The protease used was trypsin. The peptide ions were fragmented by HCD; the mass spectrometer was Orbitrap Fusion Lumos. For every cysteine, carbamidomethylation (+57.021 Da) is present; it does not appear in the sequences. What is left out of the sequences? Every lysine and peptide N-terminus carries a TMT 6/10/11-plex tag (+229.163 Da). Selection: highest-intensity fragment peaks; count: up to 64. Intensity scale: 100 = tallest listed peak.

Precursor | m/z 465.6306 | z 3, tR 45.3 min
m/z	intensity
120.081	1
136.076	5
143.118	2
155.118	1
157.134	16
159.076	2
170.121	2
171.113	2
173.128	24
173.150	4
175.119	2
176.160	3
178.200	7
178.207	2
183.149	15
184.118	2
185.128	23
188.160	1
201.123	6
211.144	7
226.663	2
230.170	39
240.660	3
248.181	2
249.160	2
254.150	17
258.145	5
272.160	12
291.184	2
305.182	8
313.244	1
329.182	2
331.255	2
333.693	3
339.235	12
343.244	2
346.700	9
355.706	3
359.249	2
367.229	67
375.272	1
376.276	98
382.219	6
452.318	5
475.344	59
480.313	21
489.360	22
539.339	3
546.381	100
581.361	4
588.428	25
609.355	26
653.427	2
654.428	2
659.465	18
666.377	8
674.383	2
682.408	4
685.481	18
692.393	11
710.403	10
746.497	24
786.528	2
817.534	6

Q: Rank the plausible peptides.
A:
* HIETPLVK 0.99

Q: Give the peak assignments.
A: 376.276 is y1, 475.344 is y2, 588.428 is y3, 685.481 is y4, 343.244 is y4++, 786.528 is y5, 367.229 is b1, 184.118 is b1++, 480.313 is b2, 240.660 is b2++, 609.355 is b3, 305.182 is b3++, 710.403 is b4, 355.706 is b4++, 359.249 is y1-NH3, 692.393 is b4-H2O, 346.700 is b4-H2O++, 339.235 is a1, 452.318 is a2, 581.361 is a3, 682.408 is a4, 183.149 is int. PL-CO, 211.144 is int. PL, 230.170 is cleaved tag